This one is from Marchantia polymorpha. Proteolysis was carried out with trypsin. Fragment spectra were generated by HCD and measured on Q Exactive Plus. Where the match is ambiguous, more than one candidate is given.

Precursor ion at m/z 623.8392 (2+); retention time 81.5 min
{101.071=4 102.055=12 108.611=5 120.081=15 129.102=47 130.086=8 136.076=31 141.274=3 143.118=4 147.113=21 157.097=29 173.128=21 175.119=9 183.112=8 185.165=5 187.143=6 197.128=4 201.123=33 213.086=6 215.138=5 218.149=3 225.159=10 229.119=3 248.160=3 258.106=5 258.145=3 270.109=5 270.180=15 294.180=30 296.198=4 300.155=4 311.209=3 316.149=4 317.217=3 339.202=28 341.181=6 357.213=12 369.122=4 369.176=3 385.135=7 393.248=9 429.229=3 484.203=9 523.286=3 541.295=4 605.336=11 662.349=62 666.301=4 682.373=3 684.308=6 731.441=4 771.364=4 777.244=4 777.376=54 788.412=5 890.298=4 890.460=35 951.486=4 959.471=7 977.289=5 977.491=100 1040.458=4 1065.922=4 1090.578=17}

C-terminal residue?
Residue: lysine (K).

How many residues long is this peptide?
12 residues in total.

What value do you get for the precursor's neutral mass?
That works out to 1245.664 Da: (m/z − 1.00728) × 2.

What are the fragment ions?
{"y1 +K": 147.113, "y2 +F": 294.180, "y3 +V": 393.248, "y6 +GPD": 662.349, "y7 +D": 777.376, "y8 +L": 890.460, "y9 +S": 977.491, "y10 +I": 1090.578, "b2 +GV": 157.097, "b3 +I": 270.180, "b4 +S": 357.213, "y1-NH3": 130.086, "b4-H2O": 339.202, "a2": 129.102, "int. IS-CO": 173.128, "int. IS-H2O": 183.112, "int. IS": 201.123, "int. PD": 213.086, "int. LD": 229.119, "int. DGP": 270.109, "int. SLD": 316.149, "int. GPDV": 369.176, "int. DGPD": 385.135, "imm F": 120.081}

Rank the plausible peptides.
{"GVISLDGPDVFK": "very high"}

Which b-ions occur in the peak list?
b2, b3 and b4.